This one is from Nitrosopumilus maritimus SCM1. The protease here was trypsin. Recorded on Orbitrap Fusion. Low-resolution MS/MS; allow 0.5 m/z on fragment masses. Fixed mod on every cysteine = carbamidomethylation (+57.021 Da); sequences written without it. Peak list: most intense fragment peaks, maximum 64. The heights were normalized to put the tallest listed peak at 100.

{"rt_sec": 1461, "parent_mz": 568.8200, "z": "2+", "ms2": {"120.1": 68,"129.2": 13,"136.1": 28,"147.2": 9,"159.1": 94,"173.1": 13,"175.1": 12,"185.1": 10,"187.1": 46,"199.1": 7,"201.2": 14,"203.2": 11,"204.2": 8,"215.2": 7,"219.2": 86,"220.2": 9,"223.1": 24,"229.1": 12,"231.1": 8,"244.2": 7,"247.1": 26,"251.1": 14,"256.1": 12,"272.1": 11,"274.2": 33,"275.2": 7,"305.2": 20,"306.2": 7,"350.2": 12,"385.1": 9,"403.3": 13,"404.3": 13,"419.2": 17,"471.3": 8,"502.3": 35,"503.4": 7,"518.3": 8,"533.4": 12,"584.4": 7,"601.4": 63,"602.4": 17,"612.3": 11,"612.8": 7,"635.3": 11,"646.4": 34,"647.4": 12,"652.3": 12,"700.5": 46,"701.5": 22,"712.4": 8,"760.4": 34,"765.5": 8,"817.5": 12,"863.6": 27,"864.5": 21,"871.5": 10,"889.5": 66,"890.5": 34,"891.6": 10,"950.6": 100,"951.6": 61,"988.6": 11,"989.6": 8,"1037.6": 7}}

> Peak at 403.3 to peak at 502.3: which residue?
A difference of 99.0 is observed; it matches valine (V), residue mass 99.1.

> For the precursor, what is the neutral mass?
1135.625 Da, i.e. (m/z − 1.00728) × 2.

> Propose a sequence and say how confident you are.
SVSYVVVEVR
ID confidence: secure, 99%

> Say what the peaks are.
175.1 [y1 +R], 403.3 [y3 +EV], 502.3 [y4 +V], 601.4 [y5 +V], 700.5 [y6 +V], 863.6 [y7 +Y], 950.6 [y8 +S], 187.1 [b2 +SV], 635.3 [b6], 584.4 [y5-NH3], 256.1 [b3-H2O], 419.2 [b4-H2O], 518.3 [b5-H2O], 159.1 [a2], 274.2 [y2 or b3], 136.1 [Imm-Y], 503.4 [y4 M+1], 602.4 [y5 M+1], 701.5 [y6 M+1], 951.6 [y8 M+1]

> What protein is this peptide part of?
Small ribosomal subunit protein uS17 (rps17, A9A5I6), residues 97 to 106.

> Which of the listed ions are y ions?
y1, y3, y4, y5, y6, y7 and y8.

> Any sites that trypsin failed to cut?
Missed cleavages: none.

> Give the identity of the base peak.
Identity of m/z 950.6: y8 - the last 8 residues (SYVVVEVR), charge 1+.